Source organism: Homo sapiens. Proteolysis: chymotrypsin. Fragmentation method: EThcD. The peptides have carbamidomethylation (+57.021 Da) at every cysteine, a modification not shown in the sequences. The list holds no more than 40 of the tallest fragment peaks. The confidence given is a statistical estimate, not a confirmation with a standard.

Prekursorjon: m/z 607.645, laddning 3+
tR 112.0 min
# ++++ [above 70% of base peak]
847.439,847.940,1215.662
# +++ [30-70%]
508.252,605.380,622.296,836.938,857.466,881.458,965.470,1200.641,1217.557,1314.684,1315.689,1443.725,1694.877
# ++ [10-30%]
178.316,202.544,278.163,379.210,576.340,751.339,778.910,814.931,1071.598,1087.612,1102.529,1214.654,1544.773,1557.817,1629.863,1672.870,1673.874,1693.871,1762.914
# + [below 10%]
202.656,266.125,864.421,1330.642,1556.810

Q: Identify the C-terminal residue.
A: Phenylalanine [F].

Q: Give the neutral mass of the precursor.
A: 1819.913 Da = 3 × (m/z − 1.00728).

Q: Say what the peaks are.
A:
- z14++ 13C, 847.940
- z14++, 847.439
- c14++, 836.938
- z14+H, 1694.877
- c5, 622.296
- z10, 1200.641
- c8, 965.470
- c10, 1217.557
- z7, 857.466
- c4, 508.252
- z11+H, 1315.689
- c12, 1443.725
- z11, 1314.684
- z5, 605.380
- c3, 379.210
- c6, 751.339
- z9, 1071.598
- z13+H, 1557.817
- c13, 1544.773
- z13++, 778.910
- c9, 1102.529
- y9, 1087.612
- z14, 1693.871
- z2, 278.163
- c14, 1672.870
- c11, 1330.642
- z13, 1556.810
- c2, 266.125
- c7, 864.421

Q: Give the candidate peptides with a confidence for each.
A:
#1 (pyro)-QHLENELTHDIITKF (99%)

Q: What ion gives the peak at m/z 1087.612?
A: The ion at m/z 1087.612 is y9, corresponding to the last 9 residues (LTHDIITKF), charge 1+.

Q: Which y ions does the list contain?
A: y9.

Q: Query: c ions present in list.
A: c2, c3, c4, c5, c6, c7, c8, c9, c10, c11, c12, c13 and c14.